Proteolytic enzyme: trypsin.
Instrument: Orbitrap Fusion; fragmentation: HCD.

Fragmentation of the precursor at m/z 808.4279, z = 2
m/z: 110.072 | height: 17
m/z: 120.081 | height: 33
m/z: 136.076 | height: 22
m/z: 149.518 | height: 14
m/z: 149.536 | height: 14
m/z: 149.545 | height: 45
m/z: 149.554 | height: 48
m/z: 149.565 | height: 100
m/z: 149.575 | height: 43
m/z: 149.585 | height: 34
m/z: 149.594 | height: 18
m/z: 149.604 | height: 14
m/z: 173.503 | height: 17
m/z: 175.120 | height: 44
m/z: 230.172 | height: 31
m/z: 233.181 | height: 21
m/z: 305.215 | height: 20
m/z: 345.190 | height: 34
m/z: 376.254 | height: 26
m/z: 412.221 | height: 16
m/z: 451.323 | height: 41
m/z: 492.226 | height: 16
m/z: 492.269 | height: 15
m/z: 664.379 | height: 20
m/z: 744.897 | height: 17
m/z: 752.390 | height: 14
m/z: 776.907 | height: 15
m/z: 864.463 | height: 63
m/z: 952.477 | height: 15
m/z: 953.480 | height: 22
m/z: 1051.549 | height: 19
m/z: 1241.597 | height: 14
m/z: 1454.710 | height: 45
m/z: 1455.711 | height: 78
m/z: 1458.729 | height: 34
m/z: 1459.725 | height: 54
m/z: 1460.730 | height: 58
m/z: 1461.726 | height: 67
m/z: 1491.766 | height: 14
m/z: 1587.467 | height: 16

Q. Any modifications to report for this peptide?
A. Yes. To report: a TMTpro tag on the N-terminus.

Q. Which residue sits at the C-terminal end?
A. Arginine (R).

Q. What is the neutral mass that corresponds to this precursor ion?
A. The neutral mass is 1614.841 Da, from (m/z − 1.00728) × 2.

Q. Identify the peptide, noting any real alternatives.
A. [+304.2071]-AFNDAEVLYNR (highly likely, 90%)

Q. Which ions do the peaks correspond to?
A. imm. F = 120.081, imm. Y = 136.076, y1 = 175.120, intact tag = 305.215, b1 = 376.254, y5 = 664.379, b4 = 752.390, y7 = 864.463, b6 = 952.477, b7 = 1051.549

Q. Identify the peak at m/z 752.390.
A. The ion observed at m/z 752.390 is b4. It represents the first 4 residues (AFND), charge 1+.

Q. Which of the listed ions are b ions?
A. b1, b4, b6 and b7.

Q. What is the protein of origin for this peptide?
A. Structural maintenance of chromosomes protein 6 (Smc6, Q924W5), residues 365 to 375.